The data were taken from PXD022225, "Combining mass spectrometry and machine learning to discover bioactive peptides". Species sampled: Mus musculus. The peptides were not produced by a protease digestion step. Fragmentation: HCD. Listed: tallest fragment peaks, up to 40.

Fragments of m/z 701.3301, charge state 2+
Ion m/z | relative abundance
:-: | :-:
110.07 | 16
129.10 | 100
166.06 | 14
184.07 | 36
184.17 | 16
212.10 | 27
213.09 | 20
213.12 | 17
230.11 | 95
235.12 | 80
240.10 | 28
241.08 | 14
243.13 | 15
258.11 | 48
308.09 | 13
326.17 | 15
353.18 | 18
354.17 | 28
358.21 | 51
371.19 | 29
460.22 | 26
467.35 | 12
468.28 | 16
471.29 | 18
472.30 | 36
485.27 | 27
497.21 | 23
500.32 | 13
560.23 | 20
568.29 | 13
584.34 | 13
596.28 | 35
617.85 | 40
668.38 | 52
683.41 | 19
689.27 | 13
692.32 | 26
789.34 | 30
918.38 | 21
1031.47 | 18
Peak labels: [(230.11, "y2"), (789.34, "y8"), (918.38, "y9"), (1031.47, "y10"), (258.11, "b2"), (371.19, "b3"), (212.10, "y2-H2O"), (213.09, "y2-NH3"), (240.10, "b2-H2O"), (241.08, "b2-NH3"), (353.18, "b3-H2O"), (354.17, "b3-NH3"), (692.32, "precursor-H2O(2+)")]
Plausible peptides:
#1 QEILESDGKGDPN, probable
Formula: C57H92N16O25
Error: +2.6 ppm
Matched intensity: 35%
Cleavages seen: 5 of 12
Protein's organism: Mus musculus
Measured neutral mass: 1400.646 Da